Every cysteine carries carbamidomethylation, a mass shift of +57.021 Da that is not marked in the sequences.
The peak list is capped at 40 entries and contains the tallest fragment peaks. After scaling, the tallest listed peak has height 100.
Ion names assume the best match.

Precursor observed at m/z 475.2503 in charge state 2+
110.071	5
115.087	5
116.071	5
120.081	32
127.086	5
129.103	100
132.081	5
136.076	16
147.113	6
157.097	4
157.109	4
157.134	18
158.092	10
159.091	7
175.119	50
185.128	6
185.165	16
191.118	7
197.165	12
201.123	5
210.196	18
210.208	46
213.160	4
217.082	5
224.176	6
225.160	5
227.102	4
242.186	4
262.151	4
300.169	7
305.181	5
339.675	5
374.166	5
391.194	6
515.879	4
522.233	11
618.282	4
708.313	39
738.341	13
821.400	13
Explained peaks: 175.119 y1, 391.194 y3, 522.233 y4, 708.313 y5, 821.400 y6, 242.186 b2, 157.109 y1-18, 158.092 y1-17, 374.166 y3-17, 224.176 b2-18, 225.160 b2-17, 159.091 W immonium
Ranked matches:
1. KLWMTDR	99%
PTMs: none
Chemical formula: C42H68N12O11S
Theoretical neutral mass: 948.4851 Da
Precursor error: +1.0 ppm
Cleavages seen: 5 of 6

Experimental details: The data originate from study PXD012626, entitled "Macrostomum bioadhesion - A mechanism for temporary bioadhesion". The material is from Macrostomum lignano. Conditions of this sample: strain: DV1. Protease for the digest: trypsin. The fragmentation method was HCD, and the measurements were made on Q Exactive.